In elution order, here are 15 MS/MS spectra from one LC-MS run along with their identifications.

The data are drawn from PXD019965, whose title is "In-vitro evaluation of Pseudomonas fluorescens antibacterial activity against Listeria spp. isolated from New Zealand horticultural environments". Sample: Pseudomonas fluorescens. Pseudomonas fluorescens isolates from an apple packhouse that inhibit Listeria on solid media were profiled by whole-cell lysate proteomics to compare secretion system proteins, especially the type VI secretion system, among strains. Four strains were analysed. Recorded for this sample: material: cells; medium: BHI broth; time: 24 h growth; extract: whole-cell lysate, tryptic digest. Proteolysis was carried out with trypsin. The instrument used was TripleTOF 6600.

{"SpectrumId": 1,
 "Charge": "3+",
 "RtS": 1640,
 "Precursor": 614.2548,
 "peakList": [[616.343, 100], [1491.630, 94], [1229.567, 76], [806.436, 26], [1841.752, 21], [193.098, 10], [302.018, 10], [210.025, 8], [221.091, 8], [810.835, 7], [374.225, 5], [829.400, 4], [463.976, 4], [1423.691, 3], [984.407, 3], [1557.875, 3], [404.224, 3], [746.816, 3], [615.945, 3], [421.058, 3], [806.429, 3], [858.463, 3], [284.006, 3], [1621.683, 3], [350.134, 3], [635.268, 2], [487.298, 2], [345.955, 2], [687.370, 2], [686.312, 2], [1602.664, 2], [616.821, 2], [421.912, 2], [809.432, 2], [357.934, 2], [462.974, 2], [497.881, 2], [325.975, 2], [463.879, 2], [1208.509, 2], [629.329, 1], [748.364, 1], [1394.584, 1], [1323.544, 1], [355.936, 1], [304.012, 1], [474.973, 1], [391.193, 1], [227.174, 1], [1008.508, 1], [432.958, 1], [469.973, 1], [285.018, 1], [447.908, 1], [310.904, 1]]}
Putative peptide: GYEPADSRQSDEDESR
ID confidence: 0.90
Alternative assignments: n/a
Molecular formula: C72H109N23O34
Error: -4.4 ppm
Bonds covered: 7 of 15
Assigned peaks: 1491.630 y13, 193.098 a2, 221.091 b2, 810.835 y14++, 350.134 b3, 635.268 y5, 1602.664 y14-H2O, 497.881 y13+++, 1208.509 y10, 1394.584 y12, 1323.544 y11, 391.193 y3

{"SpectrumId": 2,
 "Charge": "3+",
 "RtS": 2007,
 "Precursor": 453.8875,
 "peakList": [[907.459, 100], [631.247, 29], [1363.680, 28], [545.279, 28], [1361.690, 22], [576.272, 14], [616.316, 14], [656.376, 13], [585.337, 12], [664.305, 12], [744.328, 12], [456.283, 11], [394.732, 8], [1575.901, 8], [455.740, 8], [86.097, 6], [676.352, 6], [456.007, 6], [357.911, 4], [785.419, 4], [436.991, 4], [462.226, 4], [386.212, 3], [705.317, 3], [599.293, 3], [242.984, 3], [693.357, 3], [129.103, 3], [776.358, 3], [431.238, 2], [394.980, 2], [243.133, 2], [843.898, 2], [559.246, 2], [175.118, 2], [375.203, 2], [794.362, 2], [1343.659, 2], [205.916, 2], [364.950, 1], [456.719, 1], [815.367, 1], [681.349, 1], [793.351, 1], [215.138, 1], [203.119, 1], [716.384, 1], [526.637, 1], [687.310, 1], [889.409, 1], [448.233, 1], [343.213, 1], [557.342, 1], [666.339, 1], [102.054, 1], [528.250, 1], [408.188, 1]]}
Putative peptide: HYNTDIANANAR
ID confidence: 0.90
Alternative assignments: n/a
Molecular formula: C56H86N20O20
Error: +5.8 ppm
Bonds covered: 5 of 11
Assigned peaks: 631.247 b5, 545.279 y5, 616.316 y6, 744.328 b6, 86.097 imm. L/I, 599.293 y6-NH3, 431.238 y4, 175.118 y1, 815.367 b7, 528.250 y5-NH3, 408.188 b7++

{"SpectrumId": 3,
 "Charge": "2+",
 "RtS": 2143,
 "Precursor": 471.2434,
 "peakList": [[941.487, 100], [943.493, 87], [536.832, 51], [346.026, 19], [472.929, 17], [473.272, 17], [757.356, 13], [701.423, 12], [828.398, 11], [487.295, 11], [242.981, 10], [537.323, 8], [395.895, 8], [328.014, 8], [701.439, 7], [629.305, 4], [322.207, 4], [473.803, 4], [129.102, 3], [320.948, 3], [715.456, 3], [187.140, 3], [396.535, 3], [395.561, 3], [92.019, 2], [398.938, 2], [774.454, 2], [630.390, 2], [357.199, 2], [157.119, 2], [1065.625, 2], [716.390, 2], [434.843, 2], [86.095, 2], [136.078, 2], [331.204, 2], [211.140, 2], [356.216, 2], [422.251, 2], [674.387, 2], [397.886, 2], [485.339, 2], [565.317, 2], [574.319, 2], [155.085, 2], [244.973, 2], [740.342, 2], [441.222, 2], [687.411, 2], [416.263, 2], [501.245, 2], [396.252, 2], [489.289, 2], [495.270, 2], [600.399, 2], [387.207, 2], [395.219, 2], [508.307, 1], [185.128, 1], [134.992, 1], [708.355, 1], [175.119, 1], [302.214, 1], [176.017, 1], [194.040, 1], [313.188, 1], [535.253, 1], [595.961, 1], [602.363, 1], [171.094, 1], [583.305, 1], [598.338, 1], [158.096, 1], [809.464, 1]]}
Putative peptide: LAQQYYR
ID confidence: 0.90
Alternative assignments: n/a
Molecular formula: C43H64N12O12
Error: -4.7 ppm
Bonds covered: 5 of 6
Assigned peaks: 941.487 parent, 757.356 y5, 828.398 y6, 629.305 y4, 86.095 imm. L/I, 136.078 imm. Y, 740.342 y5-NH3, 501.245 y3, 185.128 b2, 175.119 y1, 313.188 b3

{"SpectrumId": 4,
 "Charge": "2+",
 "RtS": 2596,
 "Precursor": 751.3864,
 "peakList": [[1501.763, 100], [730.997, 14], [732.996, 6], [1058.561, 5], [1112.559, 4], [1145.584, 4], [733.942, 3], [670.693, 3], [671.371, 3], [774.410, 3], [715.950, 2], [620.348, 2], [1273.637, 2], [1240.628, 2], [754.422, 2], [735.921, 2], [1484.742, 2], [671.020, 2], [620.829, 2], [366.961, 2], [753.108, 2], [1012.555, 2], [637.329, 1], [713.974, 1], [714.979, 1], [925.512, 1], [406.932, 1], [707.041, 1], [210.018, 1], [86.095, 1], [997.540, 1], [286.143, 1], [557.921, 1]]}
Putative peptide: IDGASGNILRDQKD
ID confidence: 0.90
Alternative assignments: n/a
Molecular formula: C61H104N20O24
Error: +3.3 ppm
Bonds covered: 8 of 13
Assigned peaks: 1501.763 parent, 1058.561 y9, 1112.559 b11, 1145.584 y10, 774.410 y6, 1273.637 y12, 1240.628 b12, 620.829 b12++, 637.329 y12++, 86.095 imm. L/I, 997.540 b10, 286.143 b3

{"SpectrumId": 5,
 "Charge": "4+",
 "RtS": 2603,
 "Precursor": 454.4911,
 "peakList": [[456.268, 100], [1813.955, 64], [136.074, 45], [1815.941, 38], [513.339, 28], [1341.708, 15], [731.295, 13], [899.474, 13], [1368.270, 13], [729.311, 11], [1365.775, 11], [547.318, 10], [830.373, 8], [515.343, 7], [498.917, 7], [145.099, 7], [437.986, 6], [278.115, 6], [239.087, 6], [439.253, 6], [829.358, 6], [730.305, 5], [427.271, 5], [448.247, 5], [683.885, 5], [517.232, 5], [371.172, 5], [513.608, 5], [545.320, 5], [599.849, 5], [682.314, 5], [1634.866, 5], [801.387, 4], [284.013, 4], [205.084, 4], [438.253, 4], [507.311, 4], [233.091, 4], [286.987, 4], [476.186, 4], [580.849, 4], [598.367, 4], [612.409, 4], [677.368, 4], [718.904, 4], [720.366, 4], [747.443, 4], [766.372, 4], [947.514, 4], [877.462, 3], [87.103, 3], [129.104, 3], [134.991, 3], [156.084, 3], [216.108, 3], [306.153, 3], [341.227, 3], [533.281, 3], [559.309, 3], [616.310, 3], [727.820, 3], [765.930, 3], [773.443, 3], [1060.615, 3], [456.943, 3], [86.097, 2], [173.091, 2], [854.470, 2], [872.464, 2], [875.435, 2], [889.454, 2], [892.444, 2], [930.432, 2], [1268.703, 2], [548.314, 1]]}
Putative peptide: YNTAPAHIAETVSKKQG
ID confidence: 0.99
Alternative assignments: n/a
Molecular formula: C79H127N23O26
Error: +1.7 ppm
Bonds covered: 8 of 16
Assigned peaks: 136.074 imm. Y, 1365.775 y13, 547.318 y5, 278.115 b2, 1634.866 y16-NH3, 718.904 y14++, 747.443 y7, 947.514 y9, 1060.615 y10, 86.097 imm. L/I, 1268.703 y12

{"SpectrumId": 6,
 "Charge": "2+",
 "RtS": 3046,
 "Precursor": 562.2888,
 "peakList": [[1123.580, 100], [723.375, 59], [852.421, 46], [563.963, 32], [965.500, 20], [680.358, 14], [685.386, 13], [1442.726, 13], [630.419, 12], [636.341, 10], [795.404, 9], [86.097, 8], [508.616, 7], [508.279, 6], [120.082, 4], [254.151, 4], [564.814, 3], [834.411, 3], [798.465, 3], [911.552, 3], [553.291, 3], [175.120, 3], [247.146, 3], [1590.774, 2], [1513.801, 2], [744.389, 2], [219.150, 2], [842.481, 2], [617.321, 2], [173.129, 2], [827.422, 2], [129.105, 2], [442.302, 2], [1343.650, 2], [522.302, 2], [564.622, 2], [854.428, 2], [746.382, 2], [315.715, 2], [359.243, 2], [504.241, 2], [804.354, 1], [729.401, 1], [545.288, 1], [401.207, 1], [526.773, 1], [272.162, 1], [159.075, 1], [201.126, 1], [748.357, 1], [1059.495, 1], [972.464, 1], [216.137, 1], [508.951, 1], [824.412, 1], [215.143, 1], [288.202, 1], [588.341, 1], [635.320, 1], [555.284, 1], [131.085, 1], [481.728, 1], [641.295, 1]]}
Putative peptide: ASLESNYALR
ID confidence: 0.99
Alternative assignments: n/a
Molecular formula: C48H78N14O17
Error: -3.5 ppm
Bonds covered: 9 of 9
Assigned peaks: 1123.580 parent, 723.375 y6, 852.421 y7, 965.500 y8, 636.341 y5, 86.097 imm. L/I, 254.151 b3-H2O, 834.411 y7-H2O, 553.291 parent-H2O++, 175.120 y1, 522.302 y4, 359.243 y3, 401.207 b4, 526.773 y9++, 272.162 b3, 159.075 b2, 288.202 y2

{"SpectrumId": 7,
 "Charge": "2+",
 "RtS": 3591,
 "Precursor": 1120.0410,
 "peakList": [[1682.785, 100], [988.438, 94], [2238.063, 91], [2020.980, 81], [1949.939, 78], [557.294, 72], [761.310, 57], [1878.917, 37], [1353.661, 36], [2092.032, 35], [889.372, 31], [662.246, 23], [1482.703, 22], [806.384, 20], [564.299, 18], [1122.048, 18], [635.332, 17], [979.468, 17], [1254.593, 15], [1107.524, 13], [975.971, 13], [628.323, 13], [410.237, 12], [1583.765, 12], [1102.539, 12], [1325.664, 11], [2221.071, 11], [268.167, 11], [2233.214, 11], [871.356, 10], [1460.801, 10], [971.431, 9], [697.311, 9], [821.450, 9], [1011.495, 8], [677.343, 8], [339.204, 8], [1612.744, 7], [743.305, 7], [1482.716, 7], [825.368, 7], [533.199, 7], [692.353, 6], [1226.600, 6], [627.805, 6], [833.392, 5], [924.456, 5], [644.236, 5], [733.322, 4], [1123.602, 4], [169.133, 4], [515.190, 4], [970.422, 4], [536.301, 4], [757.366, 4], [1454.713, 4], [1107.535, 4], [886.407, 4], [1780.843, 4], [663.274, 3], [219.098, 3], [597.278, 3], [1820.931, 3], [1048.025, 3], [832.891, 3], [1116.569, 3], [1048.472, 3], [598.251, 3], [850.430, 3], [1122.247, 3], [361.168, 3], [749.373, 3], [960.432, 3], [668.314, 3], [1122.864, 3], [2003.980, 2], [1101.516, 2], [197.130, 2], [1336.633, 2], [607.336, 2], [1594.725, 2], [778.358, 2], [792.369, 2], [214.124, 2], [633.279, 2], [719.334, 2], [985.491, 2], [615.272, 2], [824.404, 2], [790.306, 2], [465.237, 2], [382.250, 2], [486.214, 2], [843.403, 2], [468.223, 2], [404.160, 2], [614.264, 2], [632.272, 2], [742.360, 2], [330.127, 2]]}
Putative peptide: GRNHVAGGTEQFVEEAPVAAAE
ID confidence: 0.99
Alternative assignments: n/a
Molecular formula: C95H147N29O34
Error: +0.4 ppm
Bonds covered: 17 of 21
Assigned peaks: 1682.785 b16, 2020.980 b20, 1949.939 b19, 557.294 y6, 1878.917 b18, 1353.661 b13, 2092.032 b21, 1482.703 b14, 806.384 b15++, 564.299 b5, 635.332 b6, 979.468 b10, 1254.593 b12, 1107.524 b11, 628.323 y7, 410.237 int PVAAA, 1325.664 a13, 268.167 int APV, 677.343 b13++, 339.204 int APVA, 692.353 b7, 1226.600 a12, 627.805 b12++, 833.392 b9-NH3, 169.133 int PV-CO, 536.301 a5, 757.366 y8, 1454.713 a14, 886.407 y9, 219.098 y2, 832.891 b16-H2O++, 850.430 b9, 361.168 y4, 749.373 b8, 2003.980 b20-NH3, 197.130 int PV, 1336.633 b13-NH3, 607.336 a6, 1594.725 b15-NH3, 985.491 y10, 465.237 b4, 330.127 int EEA

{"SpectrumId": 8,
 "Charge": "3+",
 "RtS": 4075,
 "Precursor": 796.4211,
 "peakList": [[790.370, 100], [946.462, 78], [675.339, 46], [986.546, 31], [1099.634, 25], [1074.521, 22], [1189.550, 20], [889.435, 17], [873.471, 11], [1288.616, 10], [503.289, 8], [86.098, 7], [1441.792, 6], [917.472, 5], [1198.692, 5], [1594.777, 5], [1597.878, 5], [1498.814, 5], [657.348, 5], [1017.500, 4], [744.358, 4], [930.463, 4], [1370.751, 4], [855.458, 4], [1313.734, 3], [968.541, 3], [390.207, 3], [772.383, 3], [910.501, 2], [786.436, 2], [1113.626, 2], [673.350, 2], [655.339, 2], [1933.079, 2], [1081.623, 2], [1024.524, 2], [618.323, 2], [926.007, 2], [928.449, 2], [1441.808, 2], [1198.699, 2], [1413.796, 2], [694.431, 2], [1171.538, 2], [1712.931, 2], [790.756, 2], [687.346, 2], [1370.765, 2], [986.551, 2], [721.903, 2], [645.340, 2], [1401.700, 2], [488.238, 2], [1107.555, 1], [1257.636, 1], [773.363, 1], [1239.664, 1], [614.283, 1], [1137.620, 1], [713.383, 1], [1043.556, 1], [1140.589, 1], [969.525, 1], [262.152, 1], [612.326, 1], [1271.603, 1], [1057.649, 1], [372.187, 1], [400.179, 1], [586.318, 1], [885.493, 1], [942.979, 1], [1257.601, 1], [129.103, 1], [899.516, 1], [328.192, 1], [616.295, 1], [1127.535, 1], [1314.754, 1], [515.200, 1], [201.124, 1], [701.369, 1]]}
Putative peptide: VTISKENTIIVDGAGVDGDIQSR
ID confidence: 0.99
Alternative assignments: n/a
Molecular formula: C100H171N29O38
Error: +3.1 ppm
Bonds covered: 15 of 22
Assigned peaks: 790.370 y7, 946.462 y9, 675.339 y6, 1099.634 b10, 1074.521 y11, 1189.550 y12, 889.435 y8, 873.471 b8, 1288.616 y13, 503.289 y4, 86.098 imm. L/I, 1441.792 b14, 1597.878 b16, 1498.814 b15, 1017.500 y10, 1370.751 b13, 855.458 b8-H2O, 1313.734 b12, 968.541 b9-H2O, 390.207 y3, 1081.623 b10-H2O, 618.323 y5, 928.449 y9-H2O, 1198.699 b11, 1413.796 a14, 1171.538 y12-H2O, 1712.931 b17, 790.756 parent-NH3+++, 986.551 b9, 1401.700 y14, 969.525 b9-NH3, 262.152 y2, 1271.603 y13-NH3, 372.187 int KEN, 942.979 b19++, 201.124 b2

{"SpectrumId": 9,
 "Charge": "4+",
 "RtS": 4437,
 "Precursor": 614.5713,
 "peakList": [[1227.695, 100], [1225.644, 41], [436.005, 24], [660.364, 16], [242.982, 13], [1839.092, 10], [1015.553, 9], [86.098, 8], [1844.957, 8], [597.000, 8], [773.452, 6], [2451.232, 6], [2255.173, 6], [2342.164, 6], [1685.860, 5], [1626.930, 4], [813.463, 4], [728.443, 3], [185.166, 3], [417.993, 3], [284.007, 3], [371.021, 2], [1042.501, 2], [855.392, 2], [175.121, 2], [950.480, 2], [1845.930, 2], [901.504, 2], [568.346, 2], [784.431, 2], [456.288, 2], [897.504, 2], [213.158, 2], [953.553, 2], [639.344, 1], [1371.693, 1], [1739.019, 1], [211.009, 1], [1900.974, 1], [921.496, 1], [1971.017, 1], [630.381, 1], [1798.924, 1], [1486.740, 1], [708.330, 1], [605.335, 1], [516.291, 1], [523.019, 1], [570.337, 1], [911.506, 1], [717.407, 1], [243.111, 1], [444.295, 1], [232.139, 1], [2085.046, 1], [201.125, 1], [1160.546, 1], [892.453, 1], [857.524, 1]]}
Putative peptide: ISGLNATLAQNIVSHRDENGAFK
ID confidence: 0.90
Alternative assignments: n/a
Molecular formula: C105H171N33O35
Error: -2.2 ppm
Bonds covered: 9 of 22
Assigned peaks: 86.098 imm. L/I, 2255.173 y21, 2342.164 y22, 1685.860 y15, 950.480 y17++, 639.344 b7-H2O, 1971.017 y18, 1798.924 y16, 1486.740 y13, 2085.046 y19, 201.125 b2, 1160.546 y10
Probable co-eluting peptide: VLNQITDLVGR, 2+, precursor 614.35. Ions: 175.121 y1, 213.158 b2, 232.139 y2, 444.295 y4, 568.346 b5, 773.452 y7, 897.504 b8, 1015.553 y9

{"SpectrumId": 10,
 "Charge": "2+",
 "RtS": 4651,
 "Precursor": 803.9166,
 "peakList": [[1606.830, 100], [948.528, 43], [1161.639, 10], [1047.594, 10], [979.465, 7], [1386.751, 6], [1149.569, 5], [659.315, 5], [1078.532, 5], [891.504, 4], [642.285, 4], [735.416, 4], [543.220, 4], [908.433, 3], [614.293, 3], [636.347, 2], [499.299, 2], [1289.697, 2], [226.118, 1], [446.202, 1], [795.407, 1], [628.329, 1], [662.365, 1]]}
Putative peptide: YGPQNVGGVVNFVTR
ID confidence: 0.99
Alternative assignments: n/a
Molecular formula: C72H111N21O21
Error: -4.8 ppm
Bonds covered: 8 of 14
Assigned peaks: 1606.830 parent, 948.528 y9, 1161.639 y11, 1047.594 y10, 1386.751 y13, 659.315 b6, 891.504 y8, 642.285 b6-NH3, 735.416 y6, 543.220 b5-NH3, 636.347 y5, 1289.697 y12, 226.118 int PQ, 446.202 b4, 795.407 parent-NH3++
Probable co-eluting peptide: SEAGLAVADMYPNLR, 2+, precursor 803.90. Ions: 499.299 y4, 628.329 b7, 662.365 y5, 908.433 y7, 979.465 y8, 1078.532 y9, 1149.569 y10

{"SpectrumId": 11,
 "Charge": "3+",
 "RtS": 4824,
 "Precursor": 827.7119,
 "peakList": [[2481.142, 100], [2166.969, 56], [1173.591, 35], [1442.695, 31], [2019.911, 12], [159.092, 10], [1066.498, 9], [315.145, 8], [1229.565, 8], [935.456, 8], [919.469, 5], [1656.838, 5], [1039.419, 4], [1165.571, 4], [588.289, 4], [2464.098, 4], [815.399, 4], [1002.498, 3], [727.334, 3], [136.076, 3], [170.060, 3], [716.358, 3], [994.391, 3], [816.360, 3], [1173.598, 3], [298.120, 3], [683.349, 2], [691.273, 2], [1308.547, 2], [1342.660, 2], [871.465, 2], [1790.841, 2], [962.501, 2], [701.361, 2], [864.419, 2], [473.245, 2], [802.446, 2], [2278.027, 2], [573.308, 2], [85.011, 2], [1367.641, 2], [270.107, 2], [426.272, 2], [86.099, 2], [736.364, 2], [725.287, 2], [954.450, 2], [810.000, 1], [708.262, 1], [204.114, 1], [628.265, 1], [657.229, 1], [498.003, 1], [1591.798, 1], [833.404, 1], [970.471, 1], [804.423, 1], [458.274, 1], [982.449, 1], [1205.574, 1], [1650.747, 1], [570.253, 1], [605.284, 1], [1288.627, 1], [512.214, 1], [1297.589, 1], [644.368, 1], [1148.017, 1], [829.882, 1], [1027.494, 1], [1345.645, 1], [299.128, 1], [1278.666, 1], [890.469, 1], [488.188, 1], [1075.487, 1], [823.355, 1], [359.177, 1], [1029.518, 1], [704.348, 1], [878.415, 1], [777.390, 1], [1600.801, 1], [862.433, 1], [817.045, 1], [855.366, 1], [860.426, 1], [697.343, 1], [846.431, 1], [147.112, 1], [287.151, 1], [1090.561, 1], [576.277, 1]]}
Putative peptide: WQFGGDYGQPGDPNFVKDYYK
ID confidence: 0.99
Alternative assignments: n/a
Molecular formula: C117H153N27O34
Error: +2.6 ppm
Bonds covered: 12 of 20
Assigned peaks: 2166.969 y19, 1173.591 y9, 1442.695 y12, 2019.911 y18, 159.092 imm. W, 315.145 b2, 1039.419 b9, 136.076 imm. Y, 716.358 y5, 298.120 b2-NH3, 691.273 b6, 1308.547 b12, 1790.841 y15, 962.501 y7, 701.361 int PNFVKD, 473.245 y3, 2278.027 y20-NH3, 270.107 int PGD, 570.253 y4-H2O, 1288.627 y10, 1148.017 y20++, 1345.645 y11, 1075.487 y19-NH3++, 147.112 y1, 287.151 a2
Probable co-eluting peptide: AIQLYMGSM[Oxidation]ADAVIR, 2+, precursor 827.92. Ions: 426.272 b4, 644.368 y6, 935.456 y9, 1066.498 y10, 1229.565 y11, 1367.641 b13

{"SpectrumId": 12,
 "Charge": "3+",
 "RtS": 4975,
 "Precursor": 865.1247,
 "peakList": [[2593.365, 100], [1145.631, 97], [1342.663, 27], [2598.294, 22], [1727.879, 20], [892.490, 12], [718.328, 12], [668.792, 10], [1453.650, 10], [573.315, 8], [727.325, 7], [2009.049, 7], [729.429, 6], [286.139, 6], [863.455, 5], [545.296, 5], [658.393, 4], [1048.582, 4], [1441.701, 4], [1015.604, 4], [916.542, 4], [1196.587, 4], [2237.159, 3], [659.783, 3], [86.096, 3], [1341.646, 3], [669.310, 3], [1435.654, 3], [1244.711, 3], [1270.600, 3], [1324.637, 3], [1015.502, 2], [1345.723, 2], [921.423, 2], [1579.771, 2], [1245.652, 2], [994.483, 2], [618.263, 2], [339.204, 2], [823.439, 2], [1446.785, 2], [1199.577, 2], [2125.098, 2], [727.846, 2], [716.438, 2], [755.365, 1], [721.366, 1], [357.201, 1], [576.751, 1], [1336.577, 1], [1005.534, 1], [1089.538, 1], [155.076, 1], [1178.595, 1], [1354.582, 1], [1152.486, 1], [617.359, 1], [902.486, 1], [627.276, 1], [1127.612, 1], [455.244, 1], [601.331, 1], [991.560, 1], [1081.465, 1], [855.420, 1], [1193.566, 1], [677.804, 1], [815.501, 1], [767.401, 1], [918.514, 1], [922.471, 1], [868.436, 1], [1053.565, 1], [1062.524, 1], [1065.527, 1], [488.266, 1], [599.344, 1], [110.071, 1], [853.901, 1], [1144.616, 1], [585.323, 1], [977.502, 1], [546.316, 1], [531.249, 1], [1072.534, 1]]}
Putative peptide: VGTVIDPDMRDELHVTVVATGLGAK
ID confidence: 0.90
Alternative assignments: n/a
Molecular formula: C112H189N31O37S
Error: -2.3 ppm
Bonds covered: 11 of 24
Assigned peaks: 2593.365 parent, 2009.049 y19, 1441.701 b13, 1015.604 y11, 916.542 y10, 2237.159 y21, 86.096 imm. L/I, 1015.502 b19-H2O++, 339.204 b4-H2O, 1199.577 b11, 716.438 y8, 721.366 b13++, 617.359 y7, 815.501 y9, 1062.524 y20++, 599.344 y7-H2O, 110.071 imm. H, 585.323 b6, 546.316 y6

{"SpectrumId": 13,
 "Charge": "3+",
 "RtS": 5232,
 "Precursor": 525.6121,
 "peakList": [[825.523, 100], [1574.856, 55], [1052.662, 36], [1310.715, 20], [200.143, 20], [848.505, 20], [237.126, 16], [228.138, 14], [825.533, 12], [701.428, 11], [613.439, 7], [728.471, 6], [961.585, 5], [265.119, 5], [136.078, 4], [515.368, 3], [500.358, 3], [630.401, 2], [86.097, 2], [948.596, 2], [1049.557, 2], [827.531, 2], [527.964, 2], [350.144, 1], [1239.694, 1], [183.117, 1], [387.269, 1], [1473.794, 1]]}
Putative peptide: TYADYLFADLKVR
ID confidence: 0.99
Alternative assignments: n/a
Molecular formula: C74H111N17O21
Error: +0.3 ppm
Bonds covered: 8 of 12
Assigned peaks: 1310.715 y11, 848.505 y7, 237.126 a2, 701.428 y6, 961.585 y8, 265.119 b2, 136.078 imm. Y, 515.368 y4, 630.401 y5, 86.097 imm. L/I, 1239.694 y10, 1473.794 y12

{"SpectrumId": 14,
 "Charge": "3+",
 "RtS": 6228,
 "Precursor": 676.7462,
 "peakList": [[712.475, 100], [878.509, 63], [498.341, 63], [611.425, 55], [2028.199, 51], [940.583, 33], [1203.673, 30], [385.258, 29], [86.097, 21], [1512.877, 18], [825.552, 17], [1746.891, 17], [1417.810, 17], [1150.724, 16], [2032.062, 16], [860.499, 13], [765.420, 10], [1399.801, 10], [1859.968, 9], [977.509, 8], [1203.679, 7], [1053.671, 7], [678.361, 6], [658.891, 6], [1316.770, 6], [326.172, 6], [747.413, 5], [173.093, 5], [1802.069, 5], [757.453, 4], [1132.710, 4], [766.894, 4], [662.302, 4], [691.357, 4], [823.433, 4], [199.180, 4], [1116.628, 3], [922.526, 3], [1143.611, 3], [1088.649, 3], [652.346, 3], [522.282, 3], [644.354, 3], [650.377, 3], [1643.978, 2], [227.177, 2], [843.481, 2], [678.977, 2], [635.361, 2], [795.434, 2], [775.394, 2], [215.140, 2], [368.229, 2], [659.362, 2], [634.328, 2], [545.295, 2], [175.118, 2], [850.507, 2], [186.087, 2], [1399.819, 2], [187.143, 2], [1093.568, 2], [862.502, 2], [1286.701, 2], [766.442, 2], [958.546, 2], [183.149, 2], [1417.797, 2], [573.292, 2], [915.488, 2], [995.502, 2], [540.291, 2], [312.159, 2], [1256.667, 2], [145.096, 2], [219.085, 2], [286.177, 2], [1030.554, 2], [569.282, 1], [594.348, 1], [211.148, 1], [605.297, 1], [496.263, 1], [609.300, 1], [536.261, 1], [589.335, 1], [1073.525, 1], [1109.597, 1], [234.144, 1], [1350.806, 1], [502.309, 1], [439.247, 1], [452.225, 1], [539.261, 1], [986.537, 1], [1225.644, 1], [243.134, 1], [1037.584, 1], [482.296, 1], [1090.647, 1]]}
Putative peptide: LLVGGHTSIPLDLTLIPLR
ID confidence: 0.99
Alternative assignments: n/a
Molecular formula: C94H162N24O25
Error: +1.2 ppm
Bonds covered: 11 of 18
Assigned peaks: 712.475 y6, 878.509 b9, 498.341 y4, 611.425 y5, 940.583 y8, 1203.673 b12, 385.258 y3, 86.097 imm. L/I, 1512.877 b15-H2O, 825.552 y7, 1417.810 b14, 1150.724 y10, 860.499 b9-H2O, 765.420 b8, 1399.801 b14-H2O, 1053.671 y9, 658.891 b13++, 1316.770 b13, 326.172 int PLD, 747.413 b8-H2O, 1802.069 y17, 1132.710 y10-H2O, 199.180 a2, 1088.649 b11, 1643.978 b16, 227.177 b2, 843.481 y16-NH3++, 215.140 int LT, 368.229 y3-NH3, 175.118 y1, 187.143 int LT-CO

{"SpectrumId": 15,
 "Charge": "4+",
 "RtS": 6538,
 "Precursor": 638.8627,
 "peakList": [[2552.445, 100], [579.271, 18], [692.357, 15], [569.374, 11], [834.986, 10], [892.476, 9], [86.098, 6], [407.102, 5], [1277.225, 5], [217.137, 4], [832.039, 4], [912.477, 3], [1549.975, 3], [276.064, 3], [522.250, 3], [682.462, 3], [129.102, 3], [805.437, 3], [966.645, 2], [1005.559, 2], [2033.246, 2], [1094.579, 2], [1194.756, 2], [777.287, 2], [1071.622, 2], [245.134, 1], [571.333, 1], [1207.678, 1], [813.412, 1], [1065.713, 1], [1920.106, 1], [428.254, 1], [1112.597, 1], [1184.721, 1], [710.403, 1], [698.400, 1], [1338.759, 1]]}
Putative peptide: C[Carbamidomethyl]DMIAEGIIGAVKEVGVKIPVVVR
ID confidence: 0.90
Alternative assignments: n/a
Molecular formula: C113H198N30O32S2
Error: -0.5 ppm
Bonds covered: 11 of 23
Assigned peaks: 569.374 y5, 86.098 imm. L/I, 407.102 b3, 832.039 y16++, 1549.975 y15, 276.064 b2, 682.462 y6, 966.645 y9, 2033.246 y20, 1194.756 y11, 777.287 b7, 1065.713 y10
Probable co-eluting peptide: GVSLAAAAGDVISIIGSSGSGK, 3+, precursor 639.68. Ions: 522.250 y6, 579.271 y7, 692.357 y8, 805.437 y9, 813.412 b10, 892.476 y10, 912.477 b11, 1005.559 y11, 1112.597 b13, 1338.759 b15